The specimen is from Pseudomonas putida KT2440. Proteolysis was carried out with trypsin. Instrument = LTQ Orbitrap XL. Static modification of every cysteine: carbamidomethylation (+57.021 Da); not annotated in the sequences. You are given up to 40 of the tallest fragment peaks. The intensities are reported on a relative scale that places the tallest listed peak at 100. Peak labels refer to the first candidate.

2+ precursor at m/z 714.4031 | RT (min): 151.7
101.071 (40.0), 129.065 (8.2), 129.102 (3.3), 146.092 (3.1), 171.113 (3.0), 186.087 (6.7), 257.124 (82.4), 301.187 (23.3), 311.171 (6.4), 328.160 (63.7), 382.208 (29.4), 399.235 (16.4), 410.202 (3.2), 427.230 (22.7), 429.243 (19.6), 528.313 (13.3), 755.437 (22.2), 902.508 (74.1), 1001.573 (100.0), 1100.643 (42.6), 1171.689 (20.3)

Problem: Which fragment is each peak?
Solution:
301.187,y3 +GPK
429.243,y4 +Q
528.313,y5 +V
755.437,y7 +NI
902.508,y8 +F
1001.573,y9 +V
1100.643,y10 +V
1171.689,y11 +A
129.065,b2 +AG
257.124,b3 +Q
328.160,b4 +A
427.230,b5 +V
129.102,y1-H2O
410.202,b5-NH3
101.071,a2
399.235,a5
171.113,int AV
186.087,int GQ
382.208,int VQGP

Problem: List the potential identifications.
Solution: AGQAVVFNIVQGPK
Estimated probability: 99%
Close rivals: none